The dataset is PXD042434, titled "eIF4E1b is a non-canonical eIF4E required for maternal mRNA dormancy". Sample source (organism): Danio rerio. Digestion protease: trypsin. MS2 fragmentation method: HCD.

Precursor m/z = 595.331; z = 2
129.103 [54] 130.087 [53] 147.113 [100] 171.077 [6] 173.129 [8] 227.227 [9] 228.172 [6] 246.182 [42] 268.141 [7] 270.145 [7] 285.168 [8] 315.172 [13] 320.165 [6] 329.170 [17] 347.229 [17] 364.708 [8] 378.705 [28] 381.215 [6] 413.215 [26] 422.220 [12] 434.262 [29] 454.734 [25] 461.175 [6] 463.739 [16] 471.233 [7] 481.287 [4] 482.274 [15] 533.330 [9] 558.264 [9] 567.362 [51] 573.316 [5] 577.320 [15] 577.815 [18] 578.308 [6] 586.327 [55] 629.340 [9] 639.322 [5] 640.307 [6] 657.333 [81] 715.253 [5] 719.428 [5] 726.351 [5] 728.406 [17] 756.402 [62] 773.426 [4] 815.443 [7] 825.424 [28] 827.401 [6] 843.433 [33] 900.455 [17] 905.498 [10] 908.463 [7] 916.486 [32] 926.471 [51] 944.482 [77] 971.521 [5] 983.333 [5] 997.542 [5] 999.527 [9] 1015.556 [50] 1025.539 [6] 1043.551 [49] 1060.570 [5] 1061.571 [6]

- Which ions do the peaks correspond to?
  y1-H2O (129.103) | y1-NH3 (130.087) | y1 (147.113) | y2-H2O (228.172) | y2 (246.182) | b2-NH3 (268.141) | b2 (285.168) | b6-H2O²⁺ (320.165) | b6²⁺ (329.170) | y3 (347.229) | b7²⁺ (378.705) | b8-H2O²⁺ (413.215) | b8²⁺ (422.220) | y4 (434.262) | b9-H2O²⁺ (463.739) | b4 (471.233) | y5 (533.330) | b5 (558.264) | precursor-H2O²⁺ (586.327) | a6 (629.340) | b6-H2O (639.322) | b6-NH3 (640.307) | b6 (657.333) | y7 (719.428) | a7 (728.406) | b7 (756.402) | a8 (815.443) | b8-H2O (825.424) | b8 (843.433) | y9 (905.498) | a9 (916.486) | b9-H2O (926.471) | b9 (944.482) | a10 (1015.556) | b10-H2O (1025.539) | b10 (1043.551)

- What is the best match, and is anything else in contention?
  QRGESVVSTVK
Conf.: 99%
Other possibilities: nothing close

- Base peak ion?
  You are looking at y1 at m/z 147.113, which corresponds to the last residue (K), charge 1+.

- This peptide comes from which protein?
  Vitellogenin 3, phosvitinless isoform X1 (vtg3, A0AC58GPD5), residues 221 to 231.

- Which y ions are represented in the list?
  y1, y2, y3, y4, y5, y7 and y9.

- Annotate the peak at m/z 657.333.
  Ion: b6. m/z: 657.333. Corresponds to the first 6 residues (QRGESV), charge 1+.